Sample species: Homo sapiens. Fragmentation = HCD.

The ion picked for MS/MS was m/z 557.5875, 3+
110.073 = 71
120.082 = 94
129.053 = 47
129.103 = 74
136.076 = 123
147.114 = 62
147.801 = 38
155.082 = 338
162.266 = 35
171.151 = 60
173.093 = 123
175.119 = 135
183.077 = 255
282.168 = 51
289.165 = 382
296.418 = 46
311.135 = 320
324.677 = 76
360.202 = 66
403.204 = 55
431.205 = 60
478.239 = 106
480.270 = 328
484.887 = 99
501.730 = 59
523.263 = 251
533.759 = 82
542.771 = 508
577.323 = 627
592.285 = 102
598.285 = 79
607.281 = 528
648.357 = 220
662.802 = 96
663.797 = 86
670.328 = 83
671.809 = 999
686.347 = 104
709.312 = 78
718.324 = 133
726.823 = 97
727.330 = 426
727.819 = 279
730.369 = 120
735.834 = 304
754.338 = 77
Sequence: Q(deam)AQEEEREFYNAR
Probability correct: 98%
Next best: none
Modifications: deamidation on Q1
Molecular formula: C70H103N21O27
Precursor error: +4.4 ppm
Bonds covered: 9 of 12
Organism: Homo sapiens
Measured neutral mass: 1669.741 Da
Stretches of unproven order: Q1-A2, R7-E8, N11-A12
Matched peaks: 120.082 = F immonium; 136.076 = Y immonium; 173.093 = a2; 175.119 = y1; 183.077 = b2-H2O; 311.135 = b3-H2O; 360.202 = y3; 478.239 = y7 2+; 523.263 = y4; 533.759 = y8-H2O 2+; 542.771 = y8 2+; 598.285 = y9-H2O 2+; 607.281 = y9 2+; 662.802 = y10-H2O 2+; 670.328 = y5; 671.809 = y10 2+; 726.823 = y11-H2O 2+; 727.330 = y11-NH3 2+; 735.834 = y11 2+